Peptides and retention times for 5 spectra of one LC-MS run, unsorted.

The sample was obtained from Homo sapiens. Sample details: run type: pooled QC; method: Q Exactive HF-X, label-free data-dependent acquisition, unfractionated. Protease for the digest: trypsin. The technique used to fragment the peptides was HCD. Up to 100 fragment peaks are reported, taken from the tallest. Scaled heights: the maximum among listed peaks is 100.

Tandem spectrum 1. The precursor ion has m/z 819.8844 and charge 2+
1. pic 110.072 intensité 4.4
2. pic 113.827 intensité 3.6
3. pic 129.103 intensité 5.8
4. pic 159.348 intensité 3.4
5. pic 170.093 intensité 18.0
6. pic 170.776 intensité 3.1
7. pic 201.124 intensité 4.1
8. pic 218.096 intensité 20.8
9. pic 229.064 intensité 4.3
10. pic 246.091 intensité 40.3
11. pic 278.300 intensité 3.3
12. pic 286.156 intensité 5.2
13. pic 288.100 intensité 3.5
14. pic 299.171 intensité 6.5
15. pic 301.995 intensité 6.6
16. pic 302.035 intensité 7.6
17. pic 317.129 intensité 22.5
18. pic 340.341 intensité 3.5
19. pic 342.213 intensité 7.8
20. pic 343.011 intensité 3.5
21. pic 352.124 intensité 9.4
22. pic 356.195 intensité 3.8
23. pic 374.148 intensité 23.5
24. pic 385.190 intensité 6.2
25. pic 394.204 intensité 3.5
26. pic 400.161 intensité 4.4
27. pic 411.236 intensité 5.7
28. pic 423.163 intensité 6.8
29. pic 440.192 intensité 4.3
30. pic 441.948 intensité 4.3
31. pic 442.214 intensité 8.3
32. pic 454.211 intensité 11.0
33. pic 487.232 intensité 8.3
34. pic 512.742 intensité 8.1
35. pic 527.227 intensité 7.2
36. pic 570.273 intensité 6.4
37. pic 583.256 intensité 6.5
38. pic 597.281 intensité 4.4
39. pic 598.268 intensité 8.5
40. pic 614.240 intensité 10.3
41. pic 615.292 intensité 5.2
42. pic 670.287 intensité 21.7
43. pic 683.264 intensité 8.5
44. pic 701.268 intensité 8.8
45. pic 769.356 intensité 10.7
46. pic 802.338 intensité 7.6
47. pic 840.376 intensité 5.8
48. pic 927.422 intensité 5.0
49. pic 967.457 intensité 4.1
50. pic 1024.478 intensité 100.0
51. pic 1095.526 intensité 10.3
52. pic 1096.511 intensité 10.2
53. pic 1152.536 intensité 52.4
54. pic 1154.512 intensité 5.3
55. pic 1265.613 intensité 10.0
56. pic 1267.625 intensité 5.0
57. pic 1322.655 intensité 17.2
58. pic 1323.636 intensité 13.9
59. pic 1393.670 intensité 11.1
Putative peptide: NMAGLGAPSAVSEC(+57.02)FK, probability 0.99
Assigned peaks: y1-H2O (129.103), a2 (218.096), b2-NH3 (229.064), b2 (246.091), int AGLG (299.171), b3 (317.129), b4 (374.148), y3 (454.211), b5 (487.232), y9++ (512.742), b6-NH3 (527.227), y4 (583.256), b7-H2O (597.281), b7-NH3 (598.268), b7 (615.292), y5 (670.287), y6 (769.356), y8 (927.422), y9 (1024.478), y10 (1095.526), y11 (1152.536), y12 (1265.613), y13 (1322.655), y14 (1393.670)
Elution time: 129.8 minutes

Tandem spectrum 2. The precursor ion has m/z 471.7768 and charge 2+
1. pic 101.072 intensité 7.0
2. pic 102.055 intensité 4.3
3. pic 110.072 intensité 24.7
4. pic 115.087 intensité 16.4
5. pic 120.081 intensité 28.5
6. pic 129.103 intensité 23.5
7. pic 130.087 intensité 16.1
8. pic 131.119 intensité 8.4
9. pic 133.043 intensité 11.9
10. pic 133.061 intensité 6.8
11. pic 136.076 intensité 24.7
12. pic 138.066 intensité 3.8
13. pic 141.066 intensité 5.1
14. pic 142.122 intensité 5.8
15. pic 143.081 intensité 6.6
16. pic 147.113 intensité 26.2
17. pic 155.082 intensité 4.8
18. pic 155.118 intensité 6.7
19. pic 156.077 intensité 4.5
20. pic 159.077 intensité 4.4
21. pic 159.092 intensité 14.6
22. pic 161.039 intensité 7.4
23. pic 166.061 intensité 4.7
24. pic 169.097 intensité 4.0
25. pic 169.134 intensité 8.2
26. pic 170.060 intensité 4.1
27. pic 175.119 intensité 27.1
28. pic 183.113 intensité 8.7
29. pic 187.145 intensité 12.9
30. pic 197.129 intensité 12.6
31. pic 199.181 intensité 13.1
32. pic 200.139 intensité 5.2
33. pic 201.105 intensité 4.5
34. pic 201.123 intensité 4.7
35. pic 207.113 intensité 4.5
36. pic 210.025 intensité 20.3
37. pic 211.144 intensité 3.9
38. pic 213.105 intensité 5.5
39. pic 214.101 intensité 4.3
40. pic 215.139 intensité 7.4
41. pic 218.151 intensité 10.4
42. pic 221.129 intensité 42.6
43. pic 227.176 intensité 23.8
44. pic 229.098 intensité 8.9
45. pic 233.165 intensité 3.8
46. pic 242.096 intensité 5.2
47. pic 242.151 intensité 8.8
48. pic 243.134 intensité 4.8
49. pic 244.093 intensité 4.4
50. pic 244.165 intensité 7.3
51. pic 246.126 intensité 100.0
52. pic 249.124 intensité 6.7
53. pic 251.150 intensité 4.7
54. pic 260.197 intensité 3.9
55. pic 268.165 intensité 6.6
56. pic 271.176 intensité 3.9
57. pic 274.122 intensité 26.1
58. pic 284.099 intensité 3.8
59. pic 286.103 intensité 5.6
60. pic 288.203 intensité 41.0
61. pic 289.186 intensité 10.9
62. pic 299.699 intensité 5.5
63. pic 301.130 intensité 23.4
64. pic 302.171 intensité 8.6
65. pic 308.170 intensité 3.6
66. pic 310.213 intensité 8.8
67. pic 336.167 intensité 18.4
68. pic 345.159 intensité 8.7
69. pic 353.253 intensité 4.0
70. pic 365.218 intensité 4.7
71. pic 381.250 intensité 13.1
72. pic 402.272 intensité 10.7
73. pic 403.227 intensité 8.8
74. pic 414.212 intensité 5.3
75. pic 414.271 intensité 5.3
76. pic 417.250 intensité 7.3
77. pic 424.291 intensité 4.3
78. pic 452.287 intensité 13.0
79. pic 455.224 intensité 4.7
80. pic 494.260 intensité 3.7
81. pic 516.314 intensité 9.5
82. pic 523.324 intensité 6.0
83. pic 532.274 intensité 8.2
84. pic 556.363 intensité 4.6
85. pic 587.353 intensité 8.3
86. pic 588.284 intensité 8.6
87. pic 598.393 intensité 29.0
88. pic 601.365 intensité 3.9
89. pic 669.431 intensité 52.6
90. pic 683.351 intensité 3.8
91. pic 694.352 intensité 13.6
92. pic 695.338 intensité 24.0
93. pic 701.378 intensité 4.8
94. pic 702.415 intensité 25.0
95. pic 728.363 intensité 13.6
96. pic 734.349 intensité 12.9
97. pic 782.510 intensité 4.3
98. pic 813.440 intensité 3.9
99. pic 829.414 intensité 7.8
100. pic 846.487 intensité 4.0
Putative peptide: C(+57.02)IAPVLAAK, probability 0.99
Assigned peaks: y1-H2O (129.103), y1-NH3 (130.087), a1 (133.043), y1 (147.113), y2-H2O (200.139), y2-NH3 (201.123), y2 (218.151), a2 (246.126), int APV (268.165), y3-H2O (271.176), b2 (274.122), y3 (289.186), y6++ (299.699), int PVL (310.213), b3 (345.159), int IAPV (381.250), y4 (402.272), int PVLAA (452.287), y6 (598.393), y7 (669.431), y8 (782.510)
Elution time: 76.9 minutes

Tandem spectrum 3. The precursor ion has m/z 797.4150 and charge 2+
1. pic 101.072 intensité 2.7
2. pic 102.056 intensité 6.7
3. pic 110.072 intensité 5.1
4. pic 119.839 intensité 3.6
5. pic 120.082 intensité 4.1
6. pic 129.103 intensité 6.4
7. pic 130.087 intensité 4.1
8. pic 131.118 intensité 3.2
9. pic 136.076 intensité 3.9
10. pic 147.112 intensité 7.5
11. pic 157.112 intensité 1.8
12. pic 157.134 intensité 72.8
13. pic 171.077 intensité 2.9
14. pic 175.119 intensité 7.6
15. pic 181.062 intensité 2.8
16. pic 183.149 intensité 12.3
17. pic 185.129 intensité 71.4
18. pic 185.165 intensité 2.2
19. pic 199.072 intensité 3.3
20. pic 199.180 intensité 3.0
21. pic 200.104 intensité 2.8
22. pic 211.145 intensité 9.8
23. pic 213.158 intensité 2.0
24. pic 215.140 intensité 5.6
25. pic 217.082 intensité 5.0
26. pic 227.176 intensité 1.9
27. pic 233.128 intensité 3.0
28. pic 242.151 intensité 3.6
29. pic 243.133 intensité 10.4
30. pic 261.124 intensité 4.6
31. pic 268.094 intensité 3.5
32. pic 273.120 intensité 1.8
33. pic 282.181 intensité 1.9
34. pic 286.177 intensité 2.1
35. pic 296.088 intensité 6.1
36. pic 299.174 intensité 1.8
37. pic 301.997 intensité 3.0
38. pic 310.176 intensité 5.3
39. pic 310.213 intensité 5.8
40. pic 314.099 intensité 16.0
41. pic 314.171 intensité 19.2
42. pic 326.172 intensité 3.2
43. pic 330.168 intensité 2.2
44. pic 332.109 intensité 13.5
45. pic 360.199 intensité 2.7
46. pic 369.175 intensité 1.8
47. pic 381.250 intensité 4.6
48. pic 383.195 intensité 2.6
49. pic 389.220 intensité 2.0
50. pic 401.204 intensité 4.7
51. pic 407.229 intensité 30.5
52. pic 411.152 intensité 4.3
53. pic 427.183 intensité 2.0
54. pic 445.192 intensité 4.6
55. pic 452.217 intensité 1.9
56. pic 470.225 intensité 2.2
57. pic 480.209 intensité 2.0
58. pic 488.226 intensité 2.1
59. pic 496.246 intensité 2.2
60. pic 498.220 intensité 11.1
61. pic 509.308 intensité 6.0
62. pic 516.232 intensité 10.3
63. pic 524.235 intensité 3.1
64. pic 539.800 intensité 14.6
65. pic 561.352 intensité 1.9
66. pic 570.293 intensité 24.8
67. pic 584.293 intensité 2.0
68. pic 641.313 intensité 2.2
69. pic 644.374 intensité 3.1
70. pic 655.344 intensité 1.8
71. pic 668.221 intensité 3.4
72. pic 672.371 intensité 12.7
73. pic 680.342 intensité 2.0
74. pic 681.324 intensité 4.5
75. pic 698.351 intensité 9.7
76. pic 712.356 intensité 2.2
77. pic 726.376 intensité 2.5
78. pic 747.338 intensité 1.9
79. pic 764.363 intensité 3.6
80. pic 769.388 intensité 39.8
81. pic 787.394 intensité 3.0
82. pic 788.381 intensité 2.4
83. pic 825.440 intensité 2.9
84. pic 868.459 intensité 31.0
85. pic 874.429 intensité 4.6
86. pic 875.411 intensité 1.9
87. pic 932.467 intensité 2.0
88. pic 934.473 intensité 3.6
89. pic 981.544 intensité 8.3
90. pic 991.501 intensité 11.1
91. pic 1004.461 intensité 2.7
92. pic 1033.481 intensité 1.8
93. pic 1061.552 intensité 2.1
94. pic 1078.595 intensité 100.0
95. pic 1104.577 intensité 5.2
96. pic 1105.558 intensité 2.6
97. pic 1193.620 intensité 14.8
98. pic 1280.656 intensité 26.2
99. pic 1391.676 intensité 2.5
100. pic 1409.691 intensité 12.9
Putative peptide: ALESDPIVAQYPYK, probability 0.99
Assigned peaks: imm. Q (101.072), imm. E (102.056), y1-H2O (129.103), y1-NH3 (130.087), imm. Y (136.076), y1 (147.112), a2 (157.134), int PI-CO (183.149), b2 (185.129), int IV-CO (185.165), int ES-H2O (199.072), int AQ (200.104), int PI (211.145), int IV (213.158), int LE-CO (215.140), int ES (217.082), int YP-CO (233.128), int LE (243.133), int YP (261.124), a3 (286.177), int VAQ (299.174), y2 (310.176), int PIV (310.213), int ESD-H2O (314.099), b3 (314.171), int DPI (326.172), int LES (330.168), int ESD (332.109), int PIVA (381.250), b4-H2O (383.195), y3-H2O (389.220), b4 (401.204), y3 (407.229), int LESD (445.192), b5-H2O (498.220), int PIVAQ (509.308), b5 (516.232), y9++ (539.800), y4 (570.293), int PIVAQY (672.371), y5-NH3 (681.324), y5 (698.351), b7 (726.376), y6 (769.388), b8 (825.440), y7 (868.459), y8 (981.544), y9 (1078.595), y10 (1193.620), y11 (1280.656), y12-H2O (1391.676), y12 (1409.691)
Elution time: 129.1 minutes

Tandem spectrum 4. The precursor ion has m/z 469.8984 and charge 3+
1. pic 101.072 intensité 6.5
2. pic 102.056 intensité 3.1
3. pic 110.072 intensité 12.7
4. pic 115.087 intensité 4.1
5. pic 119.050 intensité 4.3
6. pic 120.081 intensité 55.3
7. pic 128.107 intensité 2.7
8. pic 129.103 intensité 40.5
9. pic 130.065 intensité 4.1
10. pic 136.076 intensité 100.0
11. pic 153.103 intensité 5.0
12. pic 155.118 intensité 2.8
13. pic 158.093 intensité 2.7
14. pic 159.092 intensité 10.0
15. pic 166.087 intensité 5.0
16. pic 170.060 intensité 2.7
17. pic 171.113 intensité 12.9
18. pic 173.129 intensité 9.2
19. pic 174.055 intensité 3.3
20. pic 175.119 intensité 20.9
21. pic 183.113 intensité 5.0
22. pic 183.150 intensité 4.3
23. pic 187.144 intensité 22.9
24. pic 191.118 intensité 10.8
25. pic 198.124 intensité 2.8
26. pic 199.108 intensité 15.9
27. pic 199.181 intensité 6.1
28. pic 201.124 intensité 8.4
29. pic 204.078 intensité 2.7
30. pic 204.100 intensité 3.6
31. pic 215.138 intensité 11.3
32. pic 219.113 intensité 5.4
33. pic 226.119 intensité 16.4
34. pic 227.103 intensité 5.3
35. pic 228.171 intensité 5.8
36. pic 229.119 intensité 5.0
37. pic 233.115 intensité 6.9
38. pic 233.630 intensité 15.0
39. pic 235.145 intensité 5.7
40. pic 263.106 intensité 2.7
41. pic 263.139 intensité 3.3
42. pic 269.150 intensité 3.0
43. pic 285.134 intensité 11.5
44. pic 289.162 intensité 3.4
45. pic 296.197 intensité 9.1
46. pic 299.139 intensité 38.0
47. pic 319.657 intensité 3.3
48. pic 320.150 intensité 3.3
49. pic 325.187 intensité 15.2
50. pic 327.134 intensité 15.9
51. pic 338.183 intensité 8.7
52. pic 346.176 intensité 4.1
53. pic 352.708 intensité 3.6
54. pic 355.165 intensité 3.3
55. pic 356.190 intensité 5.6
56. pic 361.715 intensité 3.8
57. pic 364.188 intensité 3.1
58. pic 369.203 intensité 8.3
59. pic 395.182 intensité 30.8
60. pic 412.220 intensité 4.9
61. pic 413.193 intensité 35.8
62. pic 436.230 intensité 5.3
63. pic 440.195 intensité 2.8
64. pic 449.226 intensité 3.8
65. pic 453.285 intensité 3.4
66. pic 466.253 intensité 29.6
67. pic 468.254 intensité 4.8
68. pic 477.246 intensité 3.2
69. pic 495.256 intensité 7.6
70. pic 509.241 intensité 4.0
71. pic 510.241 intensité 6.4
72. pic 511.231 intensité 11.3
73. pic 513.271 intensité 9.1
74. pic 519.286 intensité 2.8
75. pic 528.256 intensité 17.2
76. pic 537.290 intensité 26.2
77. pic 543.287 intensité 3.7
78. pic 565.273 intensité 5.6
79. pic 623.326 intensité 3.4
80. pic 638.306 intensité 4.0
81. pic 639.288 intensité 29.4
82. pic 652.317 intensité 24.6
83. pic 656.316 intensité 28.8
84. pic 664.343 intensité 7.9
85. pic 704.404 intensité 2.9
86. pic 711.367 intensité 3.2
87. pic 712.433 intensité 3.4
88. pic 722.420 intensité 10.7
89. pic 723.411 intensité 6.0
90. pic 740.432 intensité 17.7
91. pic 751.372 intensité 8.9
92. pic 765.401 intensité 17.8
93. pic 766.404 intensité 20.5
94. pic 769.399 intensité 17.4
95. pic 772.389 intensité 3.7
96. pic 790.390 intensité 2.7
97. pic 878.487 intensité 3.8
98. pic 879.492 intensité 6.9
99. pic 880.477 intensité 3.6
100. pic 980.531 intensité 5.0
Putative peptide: HFQPEIQW(+3.99)YR, probability 0.90
Assigned peaks: imm. Q (101.072), imm. E (102.056), imm. H (110.072), imm. F (120.081), imm. Y (136.076), y1-NH3 (158.093), imm. W (159.092), y1 (175.119), b2 (285.134), b5++ (320.150), y2 (338.183), b3-H2O (395.182), b3 (413.193), b4 (510.241), y3-NH3 (511.231), y3 (528.256), y4-H2O (638.306), b5 (639.288), y4 (656.316), y5 (769.399)
Elution time: 104.5 minutes

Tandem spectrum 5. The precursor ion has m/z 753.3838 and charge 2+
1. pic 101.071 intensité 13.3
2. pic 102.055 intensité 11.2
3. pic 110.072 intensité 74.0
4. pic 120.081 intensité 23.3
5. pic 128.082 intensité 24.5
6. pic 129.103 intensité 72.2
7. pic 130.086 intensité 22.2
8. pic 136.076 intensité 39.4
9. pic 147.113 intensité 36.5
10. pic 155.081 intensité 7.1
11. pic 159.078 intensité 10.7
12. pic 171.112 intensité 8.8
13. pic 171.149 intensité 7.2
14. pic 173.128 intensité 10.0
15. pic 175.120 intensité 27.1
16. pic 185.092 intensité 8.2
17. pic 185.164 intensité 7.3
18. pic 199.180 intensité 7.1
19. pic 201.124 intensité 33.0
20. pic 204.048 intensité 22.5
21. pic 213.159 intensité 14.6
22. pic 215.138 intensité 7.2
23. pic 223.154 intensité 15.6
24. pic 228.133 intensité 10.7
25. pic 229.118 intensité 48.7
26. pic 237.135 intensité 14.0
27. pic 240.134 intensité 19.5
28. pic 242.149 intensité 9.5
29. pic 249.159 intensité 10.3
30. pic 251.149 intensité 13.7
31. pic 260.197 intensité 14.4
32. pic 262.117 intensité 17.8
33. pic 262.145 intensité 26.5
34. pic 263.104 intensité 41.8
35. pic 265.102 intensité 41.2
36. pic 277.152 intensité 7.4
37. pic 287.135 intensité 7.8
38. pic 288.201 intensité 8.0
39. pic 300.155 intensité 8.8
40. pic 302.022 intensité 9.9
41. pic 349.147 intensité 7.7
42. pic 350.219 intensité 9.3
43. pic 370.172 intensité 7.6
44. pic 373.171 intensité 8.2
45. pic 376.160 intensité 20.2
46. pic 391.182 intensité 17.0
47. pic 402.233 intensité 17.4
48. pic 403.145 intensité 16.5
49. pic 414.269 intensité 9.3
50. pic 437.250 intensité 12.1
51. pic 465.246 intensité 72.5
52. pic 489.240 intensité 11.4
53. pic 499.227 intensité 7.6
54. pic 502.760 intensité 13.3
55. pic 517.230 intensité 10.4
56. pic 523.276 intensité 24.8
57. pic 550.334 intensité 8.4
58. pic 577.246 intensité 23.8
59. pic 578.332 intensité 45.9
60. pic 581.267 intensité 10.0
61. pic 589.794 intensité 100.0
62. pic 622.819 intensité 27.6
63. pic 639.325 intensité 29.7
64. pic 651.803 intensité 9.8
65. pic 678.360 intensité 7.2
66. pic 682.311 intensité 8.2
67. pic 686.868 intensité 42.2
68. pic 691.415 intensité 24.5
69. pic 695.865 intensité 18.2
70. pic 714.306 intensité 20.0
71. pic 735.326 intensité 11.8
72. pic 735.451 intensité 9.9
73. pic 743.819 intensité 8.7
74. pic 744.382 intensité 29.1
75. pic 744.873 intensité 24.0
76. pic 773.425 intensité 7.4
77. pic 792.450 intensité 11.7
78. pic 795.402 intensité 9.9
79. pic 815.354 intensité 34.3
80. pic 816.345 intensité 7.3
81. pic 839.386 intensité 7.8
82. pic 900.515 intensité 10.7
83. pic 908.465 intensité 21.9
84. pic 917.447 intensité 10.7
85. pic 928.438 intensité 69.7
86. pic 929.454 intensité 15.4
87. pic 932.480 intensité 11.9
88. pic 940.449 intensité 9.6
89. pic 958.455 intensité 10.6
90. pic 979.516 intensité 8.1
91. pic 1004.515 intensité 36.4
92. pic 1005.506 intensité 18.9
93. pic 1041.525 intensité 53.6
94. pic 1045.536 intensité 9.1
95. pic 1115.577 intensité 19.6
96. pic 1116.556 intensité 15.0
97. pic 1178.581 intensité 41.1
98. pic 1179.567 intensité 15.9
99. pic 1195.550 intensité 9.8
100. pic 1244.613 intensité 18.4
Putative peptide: N(+0.98)LVHIITHGEEKD, probability 0.99
Assigned peaks: imm. E (102.055), imm. H (110.072), int LV-CO (185.164), a2 (201.124), int LV (213.159), int IT (215.138), int HI-CO (223.154), b2 (229.118), int VH (237.135), int HI (251.149), y6-NH3++ (349.147), int LVH (350.219), y3-H2O (373.171), y3 (391.182), a4 (437.250), b4 (465.246), a5 (550.334), y5 (577.246), b5 (578.332), y10++ (589.794), b11++ (622.819), y11++ (639.325), b12-NH3++ (678.360), b12++ (686.868), b6 (691.415), y12++ (695.865), y6 (714.306), prec-H2O++ (744.382), prec-NH3++ (744.873), y7 (815.354), y8 (928.438), y9 (1041.525), b10 (1115.577), y10 (1178.581), b11 (1244.613)
Elution time: 106.1 minutes